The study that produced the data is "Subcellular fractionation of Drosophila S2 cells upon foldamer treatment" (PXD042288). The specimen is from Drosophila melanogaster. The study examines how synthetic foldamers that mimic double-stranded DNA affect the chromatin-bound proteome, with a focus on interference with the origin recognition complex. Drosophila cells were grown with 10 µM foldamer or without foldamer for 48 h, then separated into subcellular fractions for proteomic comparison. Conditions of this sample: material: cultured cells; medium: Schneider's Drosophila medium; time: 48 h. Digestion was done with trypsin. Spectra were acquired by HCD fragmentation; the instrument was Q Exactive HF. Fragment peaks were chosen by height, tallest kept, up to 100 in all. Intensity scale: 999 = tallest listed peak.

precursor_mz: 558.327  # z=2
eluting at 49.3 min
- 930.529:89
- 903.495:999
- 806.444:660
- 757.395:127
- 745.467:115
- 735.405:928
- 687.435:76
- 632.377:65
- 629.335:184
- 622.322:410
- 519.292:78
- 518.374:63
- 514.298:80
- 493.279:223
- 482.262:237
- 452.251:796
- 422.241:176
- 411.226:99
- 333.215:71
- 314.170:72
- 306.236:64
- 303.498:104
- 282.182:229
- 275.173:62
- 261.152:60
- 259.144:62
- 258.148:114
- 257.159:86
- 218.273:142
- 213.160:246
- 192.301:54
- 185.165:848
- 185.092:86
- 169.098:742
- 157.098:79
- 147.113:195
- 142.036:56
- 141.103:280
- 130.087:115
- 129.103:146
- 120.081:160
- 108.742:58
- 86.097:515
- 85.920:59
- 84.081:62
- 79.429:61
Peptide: VLPAIEAFQK
Match probability: 0.99
Modifications: none; Molecular formula: C53H86N12O14; Calculated mass: 1114.6386 Da; Matched intensity: 84%; Backbone bonds with an ion: 8 of 9; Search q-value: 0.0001; Taxon: Drosophila melanogaster; Measured neutral mass: 1114.639 Da; Residues the ladder does not order: V1-L2
Annotated peaks: y(1) 147.113, y(2) 275.173, y(3) 422.241, y(4) 493.279, y(5) 622.322, y(6) 735.405, y(7) 806.444, y(8) 903.495, y(8)++ 452.251, b(2) 213.160, y(1)-H2O 129.103, y(1)-NH3 130.087, y(2)-H2O 257.159, y(2)-NH3 258.148, a(2) 185.165, int PA-CO 141.103, int PA 169.098, int LPA 282.182, int AIE 314.170, int PAIE 411.226, int PAIEA 482.262, int PAIEAF 629.335, imm K-NH3 84.081, imm L/I 86.097, imm F 120.081